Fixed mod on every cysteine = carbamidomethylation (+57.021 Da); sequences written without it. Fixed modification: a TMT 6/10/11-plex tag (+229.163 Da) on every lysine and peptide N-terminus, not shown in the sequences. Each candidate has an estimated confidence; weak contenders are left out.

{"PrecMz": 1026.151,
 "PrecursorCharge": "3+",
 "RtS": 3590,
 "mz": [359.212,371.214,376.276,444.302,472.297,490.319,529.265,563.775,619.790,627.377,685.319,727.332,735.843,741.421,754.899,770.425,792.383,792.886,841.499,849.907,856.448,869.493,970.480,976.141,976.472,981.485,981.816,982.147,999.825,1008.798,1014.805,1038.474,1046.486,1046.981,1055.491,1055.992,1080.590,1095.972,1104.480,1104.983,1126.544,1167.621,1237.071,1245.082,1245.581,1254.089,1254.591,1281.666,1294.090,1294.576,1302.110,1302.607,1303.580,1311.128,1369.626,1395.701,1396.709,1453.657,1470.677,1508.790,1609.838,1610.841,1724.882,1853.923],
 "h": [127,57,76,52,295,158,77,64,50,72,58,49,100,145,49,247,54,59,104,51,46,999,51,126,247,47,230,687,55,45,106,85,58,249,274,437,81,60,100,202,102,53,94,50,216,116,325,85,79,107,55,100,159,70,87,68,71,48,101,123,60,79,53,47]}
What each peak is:
* 359.212 = b(1)
* 371.214 = y(4) 2+
* 376.276 = y(1)
* 444.302 = a(2)
* 472.297 = b(2)
* 490.319 = y(2)
* 529.265 = y(7) 2+
* 563.775 = y(8)-H3PO4 2+
* 627.377 = y(3)
* 685.319 = y(10)-H3PO4 2+
* 735.843 = y(11)-H3PO4 2+
* 741.421 = y(4)
* 770.425 = b(5)
* 792.383 = y(12)-H3PO4 2+
* 792.886 = y(12)-H3PO4 2+ isotope
* 841.499 = a(6)
* 856.448 = y(5)
* 869.493 = b(6)
* 1055.491 = y(17)-H3PO4 2+
* 1055.992 = y(17)-H3PO4 2+ isotope
* 1080.590 = b(8)
* 1095.972 = y(17)-NH3 2+
* 1104.480 = y(17) 2+
* 1104.983 = y(17) 2+ isotope
* 1126.544 = y(8)-H3PO4
* 1167.621 = b(9)
* 1245.082 = b(21)-H3PO4 2+
* 1254.089 = y(21)-H3PO4 2+
* 1254.591 = y(21)-H3PO4 2+ isotope
* 1281.666 = b(10)
* 1294.576 = y(21)-NH3 2+
* 1302.110 = b(22)-H3PO4 2+
* 1302.607 = b(22)-H3PO4 2+ isotope
* 1369.626 = y(10)-H3PO4
* 1395.701 = b(11)
* 1396.709 = b(11) isotope
* 1470.677 = y(11)-H3PO4
* 1508.790 = b(12)
* 1609.838 = b(13)
* 1610.841 = b(13) isotope
Candidates: {"EIPSNVPNSNNLTNES(ph)SNDNHNK": "70%", "EIPSNVPNSNNLTNESS(ph)NDNHNK": "30%"}
Too few site-determining ions to place the modification firmly.
Organism: Plasmodium falciparum
Precursor neutral mass: 3075.431 Da

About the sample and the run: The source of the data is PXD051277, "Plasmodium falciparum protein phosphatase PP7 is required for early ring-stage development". The sample derives from Plasmodium falciparum 3D7. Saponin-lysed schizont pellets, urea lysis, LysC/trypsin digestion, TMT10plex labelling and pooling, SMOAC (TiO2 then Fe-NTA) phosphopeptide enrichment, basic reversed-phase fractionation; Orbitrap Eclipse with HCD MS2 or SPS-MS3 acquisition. Conditions of this sample: strain: 3D7 DiCre PP7-HA:loxP; material: schizonts (saponin-lysed parasite pellet); medium: RPMI 1640 with Albumax II in human erythrocytes; extract: SMOAC phosphopeptide enrichment, basic reversed-phase fractionation; tmt channels: vehicle (DMSO) vs rapamycin-induced PP7 disruption, 5 each; fraction: fraction 4. Proteolysis: trypsin. Instrument: Orbitrap Eclipse, CID.